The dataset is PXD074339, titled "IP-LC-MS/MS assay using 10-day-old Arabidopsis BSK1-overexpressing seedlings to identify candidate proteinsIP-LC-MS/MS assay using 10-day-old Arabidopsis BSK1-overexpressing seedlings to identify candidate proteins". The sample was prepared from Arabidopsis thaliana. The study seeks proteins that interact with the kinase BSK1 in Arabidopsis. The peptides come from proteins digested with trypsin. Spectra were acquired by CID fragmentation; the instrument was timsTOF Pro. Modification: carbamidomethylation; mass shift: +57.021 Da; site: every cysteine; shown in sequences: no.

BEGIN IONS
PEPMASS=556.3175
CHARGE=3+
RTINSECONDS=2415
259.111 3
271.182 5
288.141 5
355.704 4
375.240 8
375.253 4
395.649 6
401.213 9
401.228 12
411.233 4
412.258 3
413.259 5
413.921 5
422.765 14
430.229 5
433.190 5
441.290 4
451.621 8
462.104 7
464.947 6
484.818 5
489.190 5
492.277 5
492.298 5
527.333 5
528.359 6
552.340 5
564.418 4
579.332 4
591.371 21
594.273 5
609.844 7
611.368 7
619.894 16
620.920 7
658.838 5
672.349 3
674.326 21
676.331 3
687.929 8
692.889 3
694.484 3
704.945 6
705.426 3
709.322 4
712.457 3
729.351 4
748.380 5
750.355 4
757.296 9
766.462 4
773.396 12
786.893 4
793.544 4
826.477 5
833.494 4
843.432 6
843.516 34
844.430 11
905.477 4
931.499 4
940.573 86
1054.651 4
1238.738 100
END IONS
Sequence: [Gln->pyro-Glu]-QFGIGGALPPKKDLSR (fairly high)
Modified residues: cyclisation to pyroglutamate on the N-terminus
Matched intensity: 41%
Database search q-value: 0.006
Neutral mass: 1665.931 Da
Fragment annotation:
* 259.111 = b_2
* 288.141 = a_3
* 375.240 = y_3
* 413.259 = y_7-H2O++
* 527.333 = y_9++
* 843.516 = y_7
* 940.573 = y_8
* 1238.738 = y_12